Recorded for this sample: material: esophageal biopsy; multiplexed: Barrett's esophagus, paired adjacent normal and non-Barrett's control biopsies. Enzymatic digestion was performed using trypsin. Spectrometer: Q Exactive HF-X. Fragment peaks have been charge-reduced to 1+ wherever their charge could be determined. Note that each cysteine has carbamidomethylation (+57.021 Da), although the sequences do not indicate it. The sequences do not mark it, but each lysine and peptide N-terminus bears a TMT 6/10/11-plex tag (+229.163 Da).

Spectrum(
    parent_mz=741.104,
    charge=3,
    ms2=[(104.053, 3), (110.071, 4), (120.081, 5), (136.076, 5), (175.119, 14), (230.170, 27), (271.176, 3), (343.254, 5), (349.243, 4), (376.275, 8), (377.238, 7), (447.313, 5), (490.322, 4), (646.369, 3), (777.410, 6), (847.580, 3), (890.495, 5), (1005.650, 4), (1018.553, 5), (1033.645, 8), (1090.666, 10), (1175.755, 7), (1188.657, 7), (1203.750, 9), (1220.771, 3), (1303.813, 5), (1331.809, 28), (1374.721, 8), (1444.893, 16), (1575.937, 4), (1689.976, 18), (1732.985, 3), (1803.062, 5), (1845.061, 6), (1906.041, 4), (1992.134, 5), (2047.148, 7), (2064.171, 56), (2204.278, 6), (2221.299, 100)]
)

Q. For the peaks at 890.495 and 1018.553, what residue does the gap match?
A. Measured gap 128.058 versus residue mass 128.059: a match to glutamine (Q).

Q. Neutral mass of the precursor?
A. The calculation (m/z − 1.00728) × 3 returns 2220.290 Da.

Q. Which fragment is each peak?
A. 175.119: y1 +R | 646.369: y5 | 777.410: y6 +M | 890.495: y7 +L | 1018.553: y8 +Q | 1188.657: y10 +GL | 1374.721: y12 +GE | 1845.061: y14 +LK | 377.238: b1 +F | 490.322: b2 +L | 847.580: b3 +K | 1033.645: b5 +GE | 1090.666: b6 +G | 1203.750: b7 +L | 1331.809: b8 +Q | 1444.893: b9 +L | 1575.937: b10 +M | 1689.976: b11 +N | 1803.062: b12 +L | 271.176: y2-NH3 | 349.243: a1 | 1005.650: a5 | 1175.755: a7 | 1303.813: a8 | 2221.299: precursor | 104.053: imm M | 120.081: imm F | 230.170: cleaved tag

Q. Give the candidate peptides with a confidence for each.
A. FLKGEGLQLMNLMLR (99%)